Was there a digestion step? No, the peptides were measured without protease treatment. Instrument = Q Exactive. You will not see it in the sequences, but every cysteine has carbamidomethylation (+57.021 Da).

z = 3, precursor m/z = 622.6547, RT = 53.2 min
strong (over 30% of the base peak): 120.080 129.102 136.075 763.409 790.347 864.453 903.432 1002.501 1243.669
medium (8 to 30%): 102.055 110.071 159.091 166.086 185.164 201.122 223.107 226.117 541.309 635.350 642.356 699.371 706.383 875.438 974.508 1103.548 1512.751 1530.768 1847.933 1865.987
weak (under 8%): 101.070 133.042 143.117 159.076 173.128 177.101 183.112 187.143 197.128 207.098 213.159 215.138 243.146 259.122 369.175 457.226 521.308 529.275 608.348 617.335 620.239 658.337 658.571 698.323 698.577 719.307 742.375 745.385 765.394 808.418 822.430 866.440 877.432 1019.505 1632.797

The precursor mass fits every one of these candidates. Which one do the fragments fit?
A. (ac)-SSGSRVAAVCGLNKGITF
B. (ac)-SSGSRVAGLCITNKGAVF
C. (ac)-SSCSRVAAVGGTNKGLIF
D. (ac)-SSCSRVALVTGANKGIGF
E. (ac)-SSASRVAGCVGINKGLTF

Candidate D.

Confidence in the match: high
Annotated peaks: 102.055 a1, 120.080 immonium F, 133.042 immonium C(cam), 159.076 int. TG, 166.086 y1, 173.128 int. VT-CO, 183.112 int. VT-H2O, 185.164 int. LV-CO, 201.122 int. VT, 213.159 int. LV, 223.107 y2, 243.146 int. NK, 521.308 y5, 620.239 b5, 635.350 y6, 706.383 y7, 719.307 b6, 763.409 y8, 790.347 b7, 822.430 b16 2+, 864.453 y9, 875.438 a8, 903.432 b8, 974.508 a9, 1002.501 b9, 1103.548 b10, 1512.751 b15-H2O, 1530.768 b15